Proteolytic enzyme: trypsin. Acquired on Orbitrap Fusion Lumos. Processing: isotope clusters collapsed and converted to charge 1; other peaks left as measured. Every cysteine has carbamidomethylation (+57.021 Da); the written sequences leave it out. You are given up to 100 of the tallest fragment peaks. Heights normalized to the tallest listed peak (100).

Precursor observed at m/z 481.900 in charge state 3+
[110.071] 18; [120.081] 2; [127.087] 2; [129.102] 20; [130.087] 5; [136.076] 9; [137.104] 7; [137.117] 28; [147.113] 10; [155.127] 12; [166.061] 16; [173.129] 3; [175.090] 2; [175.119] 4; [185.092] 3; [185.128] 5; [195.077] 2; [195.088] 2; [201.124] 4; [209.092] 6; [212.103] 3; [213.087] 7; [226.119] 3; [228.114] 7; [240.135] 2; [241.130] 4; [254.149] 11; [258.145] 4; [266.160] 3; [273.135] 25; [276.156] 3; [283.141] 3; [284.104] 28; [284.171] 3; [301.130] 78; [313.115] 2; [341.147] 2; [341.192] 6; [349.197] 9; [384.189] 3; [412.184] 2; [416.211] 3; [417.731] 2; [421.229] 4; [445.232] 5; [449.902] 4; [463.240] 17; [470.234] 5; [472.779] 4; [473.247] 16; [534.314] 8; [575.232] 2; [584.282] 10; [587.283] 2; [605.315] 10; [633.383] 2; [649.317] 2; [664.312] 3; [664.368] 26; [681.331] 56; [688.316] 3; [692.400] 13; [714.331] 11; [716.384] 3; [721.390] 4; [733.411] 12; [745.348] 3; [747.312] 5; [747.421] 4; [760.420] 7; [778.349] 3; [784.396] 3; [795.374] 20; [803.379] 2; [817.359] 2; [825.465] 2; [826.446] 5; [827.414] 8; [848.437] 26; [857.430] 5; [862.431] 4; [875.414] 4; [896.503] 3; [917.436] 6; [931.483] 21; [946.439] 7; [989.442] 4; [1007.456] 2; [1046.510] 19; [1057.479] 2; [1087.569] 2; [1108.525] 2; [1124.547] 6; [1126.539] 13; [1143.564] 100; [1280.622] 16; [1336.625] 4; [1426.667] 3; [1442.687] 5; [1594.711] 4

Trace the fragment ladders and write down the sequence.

Precursor (3+) at m/z 481.900: neutral mass 1442.678 Da.

y series, reading in from the C-terminus, initial value water plus a proton (19.018):
y1 155.127: +136.109 = K(+8.01)
y2 284.171: +129.044 = E
y3 341.192: +57.021 = G
y4 470.234: +129.042 = E
y5 584.282: +114.048 = N
y6 681.331: +97.049 = P
y7 795.374: +114.043 = N
y8 931.483: +136.109 = K(+8.01)
y9 1046.510: +115.027 = D
y10 1143.564: +97.054 = P
y11 1280.622: +137.058 = H
From the last y ion to the intact peptide (MH+): 163.06 = Y

b ladder, read from the N-terminal end, beginning with a proton (1.007):
b2 301.130: +300.123 = a gap that fits H + Y, or N + W (order open)
b 649.317: +348.187 = residues not identified by this step

YHPDK(+8)NPNEGEK(+8) is the matched peptide, and its calculated mass is 1442.676 Da.

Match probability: 99%
Interpreted peaks:
| m/z | ion |
|---|---|
| 110.071 | imm. H |
| 136.076 | imm. Y |
| 137.117 | y_1-H2O |
| 155.127 | y_1 |
| 185.092 | internal-PD-CO |
| 212.103 | internal-NP |
| 213.087 | internal-PD |
| 266.160 | y_2-H2O |
| 273.135 | a_2 |
| 284.171 | y_2 |
| 301.130 | b_2 |
| 341.147 | internal-PNE |
| 341.192 | y_3 |
| 349.197 | internal-PDK(+8) |
| 463.240 | internal-PDK(+8)N |
| 470.234 | y_4 |
| 584.282 | y_5 |
| 649.317 | b_5 |
| 681.331 | y_6 |
| 745.348 | b_6-H2O |
| 778.349 | y_7-NH3 |
| 795.374 | y_7 |
| 931.483 | y_8 |
| 1046.510 | y_9 |
| 1126.539 | y_10-NH3 |
| 1143.564 | y_10 |
| 1280.622 | y_11 |